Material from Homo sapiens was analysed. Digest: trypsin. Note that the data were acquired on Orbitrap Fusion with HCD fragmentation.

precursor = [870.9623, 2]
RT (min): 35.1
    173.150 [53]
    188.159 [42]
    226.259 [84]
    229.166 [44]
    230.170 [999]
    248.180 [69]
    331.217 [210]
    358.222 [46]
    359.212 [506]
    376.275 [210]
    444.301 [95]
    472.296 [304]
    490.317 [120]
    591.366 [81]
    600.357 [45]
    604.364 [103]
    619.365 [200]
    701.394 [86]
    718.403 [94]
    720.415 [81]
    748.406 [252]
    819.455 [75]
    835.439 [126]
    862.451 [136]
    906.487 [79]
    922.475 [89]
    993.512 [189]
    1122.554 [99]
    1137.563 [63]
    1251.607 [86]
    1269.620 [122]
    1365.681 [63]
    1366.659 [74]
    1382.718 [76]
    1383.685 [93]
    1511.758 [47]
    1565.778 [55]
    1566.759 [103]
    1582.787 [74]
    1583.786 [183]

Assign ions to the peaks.
cleaved tag = 230.170 | b1 = 359.212 | b2 = 472.296 | b4 = 748.406 | a1 = 331.217 | y1 = 376.275 | b3 = 619.365 | y7 = 993.512 | parent-NH3^2+ = 862.451 | b5 = 835.439 | y9 = 1269.620 | y2 = 490.317 | y3 = 604.364 | y8 = 1122.554 | a2 = 444.301 | y4 = 718.403 | b6 = 922.475 | b9 = 1251.607 | a4 = 720.415 | a3 = 591.366 | y6 = 906.487 | y10 = 1382.718 | y5 = 819.455 | b8 = 1137.563 | y10-NH3 = 1365.681

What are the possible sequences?
[TMT6plex]-ELFESSTNNNK[TMT6plex]
Probability correct: 99%

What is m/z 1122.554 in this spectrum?
m/z 1122.554 is due to y8, that is, the last 8 residues (ESSTNNNK), charge 1+.